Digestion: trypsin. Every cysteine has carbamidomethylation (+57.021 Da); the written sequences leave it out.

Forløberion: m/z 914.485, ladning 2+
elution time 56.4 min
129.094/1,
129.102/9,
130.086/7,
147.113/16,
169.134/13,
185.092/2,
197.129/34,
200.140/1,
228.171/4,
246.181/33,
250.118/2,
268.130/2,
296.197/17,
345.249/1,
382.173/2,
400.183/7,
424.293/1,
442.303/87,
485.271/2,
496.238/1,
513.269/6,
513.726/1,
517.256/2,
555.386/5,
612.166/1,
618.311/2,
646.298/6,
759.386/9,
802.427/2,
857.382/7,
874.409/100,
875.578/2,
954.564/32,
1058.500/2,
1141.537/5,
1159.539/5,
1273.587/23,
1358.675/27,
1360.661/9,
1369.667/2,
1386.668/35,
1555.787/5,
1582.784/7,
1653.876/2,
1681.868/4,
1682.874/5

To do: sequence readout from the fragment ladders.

From precursor m/z 914.485 and charge 2+, the neutral mass comes to 1826.955 Da.

y ladder as read from the C-terminus, with water plus a proton (19.018) as the base:
y1 147.113: +128.095 = K
y2 246.181: +99.068 = V
y3 345.249: +99.068 = V
y4 442.303: +97.054 = P
y5 555.386: +113.083 = L/I
y? 954.564: +399.178 = residues not identified by this step
Final y -> MH+: 873.40 = residues not identified by this step

b ladder, read from the N-terminal end, beginning with a proton (1.007):
b? 517.256: +516.249 = residues not identified by this step
b? 646.298: +129.042 = E
b? 759.386: +113.088 = L/I
b? 874.409: +115.023 = D
b? 1058.500: +184.091 = perhaps P + S (order unknown)
b? 1159.539: +101.039 = T
b? 1273.587: +114.048 = N
b? 1386.668: +113.081 = L/I
b? 1582.784: +196.116 = perhaps P + V (order unknown)
b? 1681.868: +99.084 = V
Last b -> MH+ - H2O (whole peptide): 128.08 = K

What the steps support is <gap 516.249>ELD<gap 184.091>TNLPVVK; they leave the rest open. Each L may be isoleucine.

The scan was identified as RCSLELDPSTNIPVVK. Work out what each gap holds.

RC(+57.02)SL accounts for the 516.249 gap (calc. 516.248).
PS accounts for the 184.091 gap (calc. 184.085).
Its calculated mass is 1826.956 Da, and the precursor gives 1826.955.

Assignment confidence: high
Peak assignments:
147.113	y1
246.181	y2
345.249	y3
442.303	y4
555.386	y5
954.564	y9
517.256	b4
646.298	b5
759.386	b6
874.409	b7
1058.500	b9
1159.539	b10
1273.587	b11
1386.668	b12
1582.784	b14
1681.868	b15
129.102	y1-H2O
130.086	y1-NH3
228.171	y2-H2O
424.293	y4-H2O
857.382	b7-NH3
1141.537	b10-H2O
1358.675	a12
169.134	internal PV-CO
185.092	internal PS
197.129	internal PV
296.197	internal PVV
400.183	internal PSTN
513.269	internal PSTNI
1682.874	b15+i